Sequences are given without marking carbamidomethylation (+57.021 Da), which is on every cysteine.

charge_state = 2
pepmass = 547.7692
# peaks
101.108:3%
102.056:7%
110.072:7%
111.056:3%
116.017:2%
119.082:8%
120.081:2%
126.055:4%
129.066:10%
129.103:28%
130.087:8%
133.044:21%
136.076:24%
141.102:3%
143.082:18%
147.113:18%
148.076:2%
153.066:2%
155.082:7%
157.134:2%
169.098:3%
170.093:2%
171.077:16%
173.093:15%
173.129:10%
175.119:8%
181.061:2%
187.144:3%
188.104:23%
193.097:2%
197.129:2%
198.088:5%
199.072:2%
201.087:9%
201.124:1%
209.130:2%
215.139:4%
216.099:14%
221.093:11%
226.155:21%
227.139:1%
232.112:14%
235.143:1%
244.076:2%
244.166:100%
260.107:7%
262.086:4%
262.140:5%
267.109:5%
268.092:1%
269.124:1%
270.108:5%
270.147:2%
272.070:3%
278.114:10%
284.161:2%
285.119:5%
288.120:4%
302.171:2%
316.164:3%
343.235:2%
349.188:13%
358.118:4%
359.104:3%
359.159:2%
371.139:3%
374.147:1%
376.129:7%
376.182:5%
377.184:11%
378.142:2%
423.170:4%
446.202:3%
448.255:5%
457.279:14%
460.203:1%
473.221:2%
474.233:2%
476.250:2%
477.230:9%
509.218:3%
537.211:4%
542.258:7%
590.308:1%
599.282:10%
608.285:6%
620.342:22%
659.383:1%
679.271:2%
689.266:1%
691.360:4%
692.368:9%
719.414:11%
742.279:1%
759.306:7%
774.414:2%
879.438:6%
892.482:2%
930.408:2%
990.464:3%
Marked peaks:
* 147.113 = y(1)+
* 244.166 = y(2)+
* 343.235 = y(3)+
* 457.279 = y(5)+
* 620.342 = y(6)+
* 719.414 = y(7)+
* 879.438 = y(8)+
* 216.099 = b(2)+
* 376.129 = b(3)+
* 129.103 = y(1)-H2O+
* 130.087 = y(1)-NH3+
* 226.155 = y(2)-H2O+
* 227.139 = y(2)-NH3+
* 198.088 = b(2)-H2O+
* 199.072 = b(2)-NH3+
* 358.118 = b(3)-H2O+
* 359.104 = b(3)-NH3+
* 930.408 = b(9)-H2O+
* 188.104 = a(2)+
* 278.114 = internal YGG
* 377.184 = internal VYGG
* 423.170 = internal CVY
* 101.108 = immonium K
* 133.044 = immonium C(cam)
* 136.076 = immonium Y
Candidate: NTCVYGGVPK (99%)
Theoretical neutral mass: 1093.5226 Da | Precursor error: +1.1 ppm | Cleavages seen: 7 of 9 | Taxon: Neurospora crassa | Residues the ladder does not order: N1-T2

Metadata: This one is from Neurospora crassa. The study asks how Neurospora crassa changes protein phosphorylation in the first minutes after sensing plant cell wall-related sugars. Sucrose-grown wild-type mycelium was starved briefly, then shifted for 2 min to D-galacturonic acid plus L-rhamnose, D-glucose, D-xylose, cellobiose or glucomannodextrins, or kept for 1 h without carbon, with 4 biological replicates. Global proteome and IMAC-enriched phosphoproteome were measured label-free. The sample: strain: FGSC 2489; genotype: wild type; medium: Vogel's salts, pre-grown on 2% sucrose; treatment: cellobiose; dose: 0.5%; time: 2 minute. The peptides come from proteins digested with trypsin. The instrument used was Q Exactive.